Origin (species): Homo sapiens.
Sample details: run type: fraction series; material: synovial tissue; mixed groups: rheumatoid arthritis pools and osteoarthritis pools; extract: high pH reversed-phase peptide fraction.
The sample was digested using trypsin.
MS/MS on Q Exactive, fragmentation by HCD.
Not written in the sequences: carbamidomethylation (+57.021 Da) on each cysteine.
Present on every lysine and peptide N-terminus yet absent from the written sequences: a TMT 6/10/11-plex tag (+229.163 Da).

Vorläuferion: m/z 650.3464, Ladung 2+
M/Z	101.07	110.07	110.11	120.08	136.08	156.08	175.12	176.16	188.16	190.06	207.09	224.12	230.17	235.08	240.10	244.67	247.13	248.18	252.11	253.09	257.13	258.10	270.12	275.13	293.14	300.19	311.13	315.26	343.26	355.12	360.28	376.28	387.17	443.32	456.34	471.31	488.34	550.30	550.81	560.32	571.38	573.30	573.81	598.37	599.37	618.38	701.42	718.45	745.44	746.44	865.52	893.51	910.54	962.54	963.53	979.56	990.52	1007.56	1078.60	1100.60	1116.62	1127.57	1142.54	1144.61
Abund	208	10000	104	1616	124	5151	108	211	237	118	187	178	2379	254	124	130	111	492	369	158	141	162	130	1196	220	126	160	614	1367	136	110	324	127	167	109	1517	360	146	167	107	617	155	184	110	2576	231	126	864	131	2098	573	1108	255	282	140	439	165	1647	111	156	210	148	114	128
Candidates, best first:
* LQQFFNHH (high, 99%)
Mods: only the fixed ones; Observed mass: 1298.678 Da; Termini: one end was not made by the enzyme; Order taken from the database: none
Fragment matches: 156.08 y_1+, 293.14 y_2+, 343.26 b_1+, 471.31 b_2+, 599.37 b_3+, 746.44 b_4+, 893.51 b_5+, 1007.56 b_6+, 1144.61 b_7+, 275.13 y_2-H2O+, 990.52 b_6-NH3+, 315.26 a_1+, 443.32 a_2+, 571.38 a_3+, 718.45 a_4+, 865.52 a_5+, 979.56 a_6+, 1116.62 a_7+, 224.12 internal-NH-CO, 252.11 internal-NH, 257.13 internal-QQ, 101.07 immonium Q, 110.07 immonium H, 120.08 immonium F, 230.17 tag ion